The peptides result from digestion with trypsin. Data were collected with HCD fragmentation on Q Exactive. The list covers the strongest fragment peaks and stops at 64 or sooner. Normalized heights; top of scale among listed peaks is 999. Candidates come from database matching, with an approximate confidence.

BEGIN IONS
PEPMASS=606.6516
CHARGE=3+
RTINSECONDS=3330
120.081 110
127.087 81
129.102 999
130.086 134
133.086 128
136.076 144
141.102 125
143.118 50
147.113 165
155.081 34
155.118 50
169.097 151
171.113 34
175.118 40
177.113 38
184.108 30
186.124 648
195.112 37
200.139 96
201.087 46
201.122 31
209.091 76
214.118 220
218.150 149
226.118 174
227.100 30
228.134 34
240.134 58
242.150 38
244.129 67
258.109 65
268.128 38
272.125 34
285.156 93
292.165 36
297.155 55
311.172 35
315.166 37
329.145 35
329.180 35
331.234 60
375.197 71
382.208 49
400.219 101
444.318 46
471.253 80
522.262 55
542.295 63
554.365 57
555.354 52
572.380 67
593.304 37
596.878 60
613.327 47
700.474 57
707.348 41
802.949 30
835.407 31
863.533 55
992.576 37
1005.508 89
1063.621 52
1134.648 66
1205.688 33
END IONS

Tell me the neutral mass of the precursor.
The expression (m/z − 1.00728) × 3 evaluates to 1816.933 Da.

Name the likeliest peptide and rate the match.
1. DKAEGALKGIQNAFGGNK - high

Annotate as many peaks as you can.
y1+ 147.11, y4+ 375.20, y5+ 522.26, y6+ 593.30, y6++ 297.16, y7+ 707.35, y8+ 835.41, y10+ 1005.51, b2+ 244.13, b3+ 315.17, b12++ 613.33, y1-H2O+ 129.10, y1-NH3+ 130.09, b2-H2O+ 226.12, b2-NH3+ 227.10, imm(F) 120.08
Likely also present: NVAAKEAAAEYKQLLAK (3+, m/z 606.68): b2+ 214.12, y2+ 218.15, b3+ 285.16, y3+ 331.23, y4+ 444.32, y5+ 572.38, y6+ 700.47, y7+ 863.53, y8+ 992.58, y10+ 1134.65, y11+ 1205.69